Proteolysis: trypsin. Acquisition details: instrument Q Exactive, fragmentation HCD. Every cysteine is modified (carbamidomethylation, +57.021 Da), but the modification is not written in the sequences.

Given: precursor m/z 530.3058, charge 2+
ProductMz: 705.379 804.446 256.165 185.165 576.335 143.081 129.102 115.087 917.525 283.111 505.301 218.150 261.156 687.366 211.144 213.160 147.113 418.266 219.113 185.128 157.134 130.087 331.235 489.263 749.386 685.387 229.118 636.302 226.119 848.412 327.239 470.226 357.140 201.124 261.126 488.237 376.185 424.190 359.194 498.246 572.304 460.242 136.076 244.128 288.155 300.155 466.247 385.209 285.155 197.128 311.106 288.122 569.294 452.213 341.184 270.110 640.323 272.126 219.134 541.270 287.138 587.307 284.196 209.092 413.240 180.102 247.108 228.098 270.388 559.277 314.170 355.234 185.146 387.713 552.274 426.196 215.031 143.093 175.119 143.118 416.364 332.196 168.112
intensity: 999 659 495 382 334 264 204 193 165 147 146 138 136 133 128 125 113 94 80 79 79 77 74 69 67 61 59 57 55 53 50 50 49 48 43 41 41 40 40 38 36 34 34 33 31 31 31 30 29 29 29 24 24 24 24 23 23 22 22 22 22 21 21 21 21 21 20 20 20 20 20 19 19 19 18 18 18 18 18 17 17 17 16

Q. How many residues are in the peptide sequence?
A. The peptide has 11 residues.

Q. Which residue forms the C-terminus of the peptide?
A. K (lysine).

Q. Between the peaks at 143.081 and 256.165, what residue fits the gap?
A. The residue mass of leucine or isoleucine (L/I) is 113.084, which matches the gap of 113.084.

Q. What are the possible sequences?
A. {"AALVEASSLAK": 0.99}

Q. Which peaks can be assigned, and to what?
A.
147.11  y1
218.15  y2
331.24  y3
418.27  y4
505.30  y5
576.34  y6
705.38  y7
804.45  y8
917.53  y9
143.08  b2
256.17  b3
355.23  b4
129.10  y1-H2O
130.09  y1-NH3
201.12  y2-NH3
687.37  y7-H2O
115.09  a2
327.24  a4
157.13  int AL-CO
185.13  int AL
185.17  int LV-CO
213.16  int LV
229.12  int VE
270.11  int EAS-H2O
284.20  int ALV
288.12  int EAS
288.16  int SSL
300.16  int VEA
359.19  int ASSL
413.24  int ALVE
Probable second peptide in the scan: M[+15.9949]YLM[+15.9949]LDNK (2+, m/z 530.25): y2 261.16, b2 311.11, y3 376.19, b3 424.19, y5 636.30, y6 749.39